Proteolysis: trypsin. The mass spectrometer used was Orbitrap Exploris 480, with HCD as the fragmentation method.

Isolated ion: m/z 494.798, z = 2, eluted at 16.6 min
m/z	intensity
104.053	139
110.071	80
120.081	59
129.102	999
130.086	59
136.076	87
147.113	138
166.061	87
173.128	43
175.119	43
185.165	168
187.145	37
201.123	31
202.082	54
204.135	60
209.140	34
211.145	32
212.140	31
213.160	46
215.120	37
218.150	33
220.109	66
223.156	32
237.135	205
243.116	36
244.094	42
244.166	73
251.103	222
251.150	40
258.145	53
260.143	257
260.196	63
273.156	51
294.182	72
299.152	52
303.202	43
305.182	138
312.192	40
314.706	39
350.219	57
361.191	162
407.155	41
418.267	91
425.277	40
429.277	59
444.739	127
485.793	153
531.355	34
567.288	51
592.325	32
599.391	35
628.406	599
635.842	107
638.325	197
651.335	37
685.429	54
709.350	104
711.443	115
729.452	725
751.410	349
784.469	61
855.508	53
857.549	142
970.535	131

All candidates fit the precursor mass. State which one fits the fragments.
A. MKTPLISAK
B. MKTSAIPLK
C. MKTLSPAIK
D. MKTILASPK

A, namely MKTPLISAK.

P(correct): 99%
Assignments: y1 = 147.113; y2 = 218.150; y3 = 305.182; y4 = 418.267; y5 = 531.355; y6 = 628.406; y6++ = 314.706; y7 = 729.452; y8 = 857.549; y8++ = 429.277; b2 = 260.143; b3 = 361.191; y1-H2O = 129.102; y1-NH3 = 130.086; y2-NH3 = 201.123; y7-H2O = 711.443; b2-NH3 = 243.116; parent-H2O++ = 485.793; int TPL-H2O = 294.182; int TPL = 312.192; int TPLI = 425.277; M immonium = 104.053
Probable second peptide in the scan: VHLAGSFTR (2+), giving y1 = 175.119; b2 = 237.135; b3 = 350.219; y5 = 567.288; y6 = 638.325; y7 = 751.410